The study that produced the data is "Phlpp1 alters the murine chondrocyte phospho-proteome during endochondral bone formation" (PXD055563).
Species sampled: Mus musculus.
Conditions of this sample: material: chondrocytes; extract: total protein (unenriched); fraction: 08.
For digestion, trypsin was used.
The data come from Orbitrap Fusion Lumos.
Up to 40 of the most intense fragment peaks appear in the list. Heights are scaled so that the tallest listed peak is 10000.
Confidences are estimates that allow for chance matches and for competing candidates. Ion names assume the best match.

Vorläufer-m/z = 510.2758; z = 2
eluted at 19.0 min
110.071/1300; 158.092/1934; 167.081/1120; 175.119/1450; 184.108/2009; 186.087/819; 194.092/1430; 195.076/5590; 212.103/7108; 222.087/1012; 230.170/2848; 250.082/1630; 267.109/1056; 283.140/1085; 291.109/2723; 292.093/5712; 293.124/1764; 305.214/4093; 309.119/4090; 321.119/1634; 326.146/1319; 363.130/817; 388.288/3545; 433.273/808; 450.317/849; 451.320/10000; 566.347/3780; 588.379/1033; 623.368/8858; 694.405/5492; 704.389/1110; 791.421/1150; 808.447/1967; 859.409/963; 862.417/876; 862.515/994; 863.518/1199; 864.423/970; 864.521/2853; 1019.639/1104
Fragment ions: y1 +K[+304.2071] = 451.320, y2 +D = 566.347, y3 +G = 623.368, y4 +A = 694.405, y5 +N = 808.447, b2 +NP = 212.103, b3 +N = 326.146, y5-NH3 = 791.421, b2-H2O = 194.092, b2-NH3 = 195.076, b3-NH3 = 309.119, a2 = 184.108, internal NA-CO = 158.092, internal NA = 186.087, internal PNA = 283.140, intact tag = 305.214
Match: NPNAGDK[+304.2071]
Confidence: very high, 98%
Mods: a TMTpro tag on K7
Bonds covered: 5 of 6
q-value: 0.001
Organism: Mus musculus
Stretches of unproven order: N1-P2